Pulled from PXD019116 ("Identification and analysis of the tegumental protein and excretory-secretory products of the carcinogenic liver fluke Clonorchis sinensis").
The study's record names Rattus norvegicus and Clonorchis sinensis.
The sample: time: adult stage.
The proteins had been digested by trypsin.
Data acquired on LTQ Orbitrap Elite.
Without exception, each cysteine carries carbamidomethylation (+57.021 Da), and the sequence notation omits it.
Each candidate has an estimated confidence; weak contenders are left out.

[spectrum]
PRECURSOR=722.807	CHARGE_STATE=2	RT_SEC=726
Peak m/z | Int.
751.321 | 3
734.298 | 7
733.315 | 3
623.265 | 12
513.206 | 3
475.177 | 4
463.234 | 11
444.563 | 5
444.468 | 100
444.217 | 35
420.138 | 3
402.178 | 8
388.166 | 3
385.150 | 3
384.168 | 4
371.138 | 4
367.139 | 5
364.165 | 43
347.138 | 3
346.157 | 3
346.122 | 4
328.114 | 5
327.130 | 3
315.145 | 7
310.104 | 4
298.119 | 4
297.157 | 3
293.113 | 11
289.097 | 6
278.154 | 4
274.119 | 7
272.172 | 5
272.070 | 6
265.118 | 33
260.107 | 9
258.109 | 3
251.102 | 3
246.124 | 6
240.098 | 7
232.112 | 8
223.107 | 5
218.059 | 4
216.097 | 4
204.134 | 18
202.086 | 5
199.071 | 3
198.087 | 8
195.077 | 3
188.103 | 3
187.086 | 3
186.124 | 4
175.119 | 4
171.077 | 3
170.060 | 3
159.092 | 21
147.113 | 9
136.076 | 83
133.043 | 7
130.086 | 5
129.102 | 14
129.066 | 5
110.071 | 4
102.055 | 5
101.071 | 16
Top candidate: YEQSWQCVCGK
Assignment confidence: very high, 99%
Calculated mass: 1443.5911 Da
Backbone bonds with an ion: 7 of 10
Residues whose order the peaks leave open: Y1-E2, Q3-W5
Fragment ions: {"imm Y": 136.076, "y3": 364.165, "a2": 265.118, "imm W": 159.092, "y2": 204.134, "imm Q": 101.071, "y1-H2O": 129.102, "y5": 623.265, "b2": 293.113, "y4": 463.234, "y1": 147.113, "internal CV": 260.107, "internal CV-CO": 232.112, "internal QS-H2O": 198.087, "internal QSW": 402.178, "imm C(cam)": 133.043, "y6-NH3": 734.298, "internal WQ": 315.145, "internal SW": 274.119, "internal EQ-H2O": 240.098, "internal QC": 289.097, "internal SW-CO": 246.124, "imm E": 102.055, "y1-NH3": 130.086, "internal QS": 216.097, "internal QSW-H2O": 384.168, "y2-H2O": 186.124, "internal CG": 218.059, "internal WQC": 475.177, "y3-NH3": 347.138, "internal EQ": 258.109, "internal CVC": 420.138, "y6": 751.321, "internal QS-CO": 188.103, "y3-H2O": 346.157, "internal QCV": 388.166}